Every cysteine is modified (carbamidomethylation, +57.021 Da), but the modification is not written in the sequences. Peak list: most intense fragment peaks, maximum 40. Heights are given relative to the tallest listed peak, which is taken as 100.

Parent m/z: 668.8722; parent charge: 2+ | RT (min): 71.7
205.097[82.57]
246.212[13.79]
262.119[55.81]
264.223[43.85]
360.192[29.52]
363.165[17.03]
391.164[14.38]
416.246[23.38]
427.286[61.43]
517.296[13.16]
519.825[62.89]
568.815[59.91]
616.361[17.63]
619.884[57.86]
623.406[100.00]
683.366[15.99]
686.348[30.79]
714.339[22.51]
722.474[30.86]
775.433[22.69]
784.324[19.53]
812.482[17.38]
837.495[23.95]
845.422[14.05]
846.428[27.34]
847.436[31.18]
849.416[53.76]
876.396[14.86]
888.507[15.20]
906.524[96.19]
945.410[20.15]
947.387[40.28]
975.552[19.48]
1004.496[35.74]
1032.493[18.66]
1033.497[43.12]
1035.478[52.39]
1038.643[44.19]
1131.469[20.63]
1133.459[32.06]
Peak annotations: y2 = 264.22 | y3 = 427.29 | y5 = 623.41 | y6 = 722.47 | y7 = 837.50 | y8 = 1004.50 | y9++ = 568.82 | b6 = 714.34 | y2-H2O = 246.21 | y8-H3PO4 = 906.52 | y9-H3PO4 = 1038.64 | y9-H3PO4++ = 519.83 | b5-H3PO4 = 517.30 | b6-H3PO4 = 616.36 | b8-H3PO4 = 812.48 | b9-H3PO4 = 975.55 | a6 = 686.35 | prec-H3PO4++ = 619.88 | PVY internal = 360.19
Matches:
  SIK(+4.03)S(+79.97)DVPVYLK(+4.03) 99%
Mods: a SILAC label on K3, phosphorylation on S4 and a SILAC label on K11; Intensity explained: 55%; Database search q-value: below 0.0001; Protein match: Centrosomal protein of 170 kDa (CEP170, Q5SW79); Residues: 356-366; Precursor neutral mass: 1335.730 Da

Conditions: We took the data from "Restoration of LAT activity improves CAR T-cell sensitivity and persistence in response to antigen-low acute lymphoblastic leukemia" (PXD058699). The analysed material came from Homo sapiens. Conditions of this sample: strain: Jurkat (CD22BBz CAR clone) co-incubated with NALM6; material: cells; time: 15 min co-incubation; extract: phosphopeptides (TiO2 and Fe-NTA enrichment); fraction: high pH fraction 5. The protease used was trypsin. The measurements used Q Exactive HF-X as the mass spectrometer and HCD for fragmentation.